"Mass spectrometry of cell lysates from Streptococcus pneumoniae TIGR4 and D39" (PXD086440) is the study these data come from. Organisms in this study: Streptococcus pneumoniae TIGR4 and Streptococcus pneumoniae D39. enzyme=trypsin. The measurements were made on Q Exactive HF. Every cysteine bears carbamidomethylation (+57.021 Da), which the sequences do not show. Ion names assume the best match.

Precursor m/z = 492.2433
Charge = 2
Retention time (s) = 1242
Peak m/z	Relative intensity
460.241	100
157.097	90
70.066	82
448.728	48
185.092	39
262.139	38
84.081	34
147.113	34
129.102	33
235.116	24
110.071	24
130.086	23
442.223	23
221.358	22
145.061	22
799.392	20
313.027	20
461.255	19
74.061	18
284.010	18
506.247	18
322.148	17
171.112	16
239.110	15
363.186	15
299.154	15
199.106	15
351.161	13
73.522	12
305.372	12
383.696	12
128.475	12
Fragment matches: 147.113 (y1); 262.139 (y2); 363.186 (y3); 460.241 (y4); 299.154 (y5++); 799.392 (y7); 448.728 (y8++); 185.092 (b2); 129.102 (y1-H2O); 130.086 (y1-NH3); 442.223 (y4-H2O); 157.097 (a2); 171.112 (int. PT-CO); 199.106 (int. PT); 70.066 (P immonium); 74.061 (T immonium); 84.081 (K-NH3 immonium); 110.071 (H immonium)
Interpretation: SPTTHPTDK (confidence 99%)
Modifications: none
Calculated mass: 982.4720 Da
Error: +0.1 ppm
Explained intensity: 74%
Bond coverage: 7 of 8
From protein: Probable manganese-dependent inorganic pyrophosphatase (ppaC, Q04JL5)
Taxon: Streptococcus pneumoniae
Measured neutral mass: 982.472 Da